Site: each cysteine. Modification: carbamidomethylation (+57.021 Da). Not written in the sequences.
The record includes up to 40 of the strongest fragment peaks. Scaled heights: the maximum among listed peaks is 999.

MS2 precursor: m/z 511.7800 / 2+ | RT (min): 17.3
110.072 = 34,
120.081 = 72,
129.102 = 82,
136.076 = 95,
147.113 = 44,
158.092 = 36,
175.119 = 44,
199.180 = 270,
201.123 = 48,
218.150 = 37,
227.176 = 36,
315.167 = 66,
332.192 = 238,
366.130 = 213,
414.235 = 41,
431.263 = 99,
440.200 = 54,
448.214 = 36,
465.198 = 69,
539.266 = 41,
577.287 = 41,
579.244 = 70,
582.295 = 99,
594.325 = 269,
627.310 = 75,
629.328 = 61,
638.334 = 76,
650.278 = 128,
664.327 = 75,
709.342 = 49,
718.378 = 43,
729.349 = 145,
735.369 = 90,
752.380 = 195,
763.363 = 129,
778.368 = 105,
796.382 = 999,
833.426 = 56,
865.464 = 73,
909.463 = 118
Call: LISDYVNAK (0.99)
Mods: none | Bonds covered: 7 of 8 | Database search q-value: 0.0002 | From protein: Glutathione S-transferase (PPAR00522_LOCUS2327, A0A7S0ULC7) | Position in protein: 134-142 | Measured neutral mass: 1021.545 Da
Peak assignments:
m/z 147.113: y1+
m/z 218.150: y2+
m/z 332.192: y3+
m/z 431.263: y4+
m/z 594.325: y5+
m/z 796.382: y7+
m/z 909.463: y8+
m/z 227.176: b2+
m/z 129.102: y1-H2O+
m/z 201.123: y2-NH3+
m/z 315.167: y3-NH3+
m/z 414.235: y4-NH3+
m/z 778.368: y7-H2O+
m/z 199.180: a2+
m/z 366.130: internal SDY
m/z 465.198: internal SDYV
m/z 136.076: Y immonium

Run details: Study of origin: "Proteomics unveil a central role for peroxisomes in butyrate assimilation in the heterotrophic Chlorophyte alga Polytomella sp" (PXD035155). Species sampled: Polytomella sp. SAG 198.80. Sample details: strain: SAG 198.80; material: cells; medium: HBP medium with butyrate (1 gC/L); time: exponential growth phase. The peptides come from proteins digested with trypsin. These spectra were measured on Q Exactive HF.